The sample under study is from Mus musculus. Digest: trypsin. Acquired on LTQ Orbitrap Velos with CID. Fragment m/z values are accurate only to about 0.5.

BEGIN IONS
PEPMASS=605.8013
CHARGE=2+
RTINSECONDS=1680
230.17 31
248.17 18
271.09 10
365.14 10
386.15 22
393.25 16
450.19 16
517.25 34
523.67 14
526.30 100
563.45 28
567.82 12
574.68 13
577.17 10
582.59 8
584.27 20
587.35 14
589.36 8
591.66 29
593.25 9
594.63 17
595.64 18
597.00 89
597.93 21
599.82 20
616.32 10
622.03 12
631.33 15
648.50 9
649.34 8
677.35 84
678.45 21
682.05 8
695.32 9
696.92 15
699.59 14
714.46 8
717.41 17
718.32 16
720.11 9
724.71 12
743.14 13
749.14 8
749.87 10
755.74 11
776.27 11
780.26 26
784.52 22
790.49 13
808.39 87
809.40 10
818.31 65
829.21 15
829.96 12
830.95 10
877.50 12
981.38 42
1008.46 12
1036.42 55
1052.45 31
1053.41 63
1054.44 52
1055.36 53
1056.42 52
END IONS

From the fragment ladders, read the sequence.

The precursor's neutral mass is 1209.588 Da, given m/z 605.8013 and charge 2+.

b-ion series, N-terminus onward, starting at 1.007 (a proton):
b1 393.25: +392.24 = Y with the terminal +229.16
b2 450.19: +56.94 = G
b3 563.45: +113.26 = L/I
b4 677.35: +113.90 = N
b5 808.39: +131.04 = M
b6 1036.42: +228.03 = C(+125.05)
Delta mass, final b ion to full peptide (MH+ minus water): 156.16 = R

The peptide that matches is (tmt)-YGLNMC(nem)R, with a calculated mass of 1209.584 Da. Note that the steps do not separate L from I.

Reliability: 0.99
Labelled peaks: precursor-H2O^2+ at 597.00, b5 at 808.39, b4 at 677.35, y6 at 818.31, b6 at 1036.42, b3 at 563.45, y2-NH3 at 386.15, b4 13C at 678.45, b1 at 393.25, b2 at 450.19, b5 13C at 809.40, a1 at 365.14